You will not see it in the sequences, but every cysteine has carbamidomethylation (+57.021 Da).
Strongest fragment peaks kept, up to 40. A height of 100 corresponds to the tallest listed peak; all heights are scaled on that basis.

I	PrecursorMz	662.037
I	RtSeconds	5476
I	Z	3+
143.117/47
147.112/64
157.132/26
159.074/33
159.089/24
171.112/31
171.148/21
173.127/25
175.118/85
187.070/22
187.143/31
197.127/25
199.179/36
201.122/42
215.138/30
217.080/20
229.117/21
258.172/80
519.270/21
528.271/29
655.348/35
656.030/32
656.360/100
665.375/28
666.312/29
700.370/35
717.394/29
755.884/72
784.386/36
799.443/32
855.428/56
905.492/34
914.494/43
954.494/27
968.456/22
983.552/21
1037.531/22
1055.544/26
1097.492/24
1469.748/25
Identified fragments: 143.117 -> internal AV-CO, 159.074 -> internal DA-CO, 171.112 -> internal AV, 173.127 -> internal VT-CO, 175.118 -> y1, 187.070 -> internal DA, 187.143 -> internal TL-CO, 197.127 -> internal TL-H2O, 201.122 -> internal VT, 215.138 -> internal TL, 258.172 -> y4²⁺, 519.270 -> b10-H2O²⁺, 528.271 -> b10²⁺, 655.348 -> b6, 656.030 -> prec-H2O³⁺, 656.360 -> prec-NH3³⁺, 665.375 -> y12²⁺, 700.370 -> y6-NH3, 717.394 -> y6, 784.386 -> b7, 799.443 -> y7-NH3, 855.428 -> b8, 905.492 -> b17²⁺, 914.494 -> y17²⁺, 954.494 -> b9, 1037.531 -> b10-H2O, 1055.544 -> b10, 1469.748 -> b14
Shortlist:
- RVVGQDEAVTLVSDAIRR, secure
Molecular formula: C83H146N28O28; Calculated mass: 1983.0861 Da; Intensity explained: 74%; Stretches of unproven order: V2-D6, L11-V12, S13-D14, A15-R17

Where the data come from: Proteolytic enzyme: trypsin. Note that the data were acquired on Q Exactive Plus with HCD fragmentation.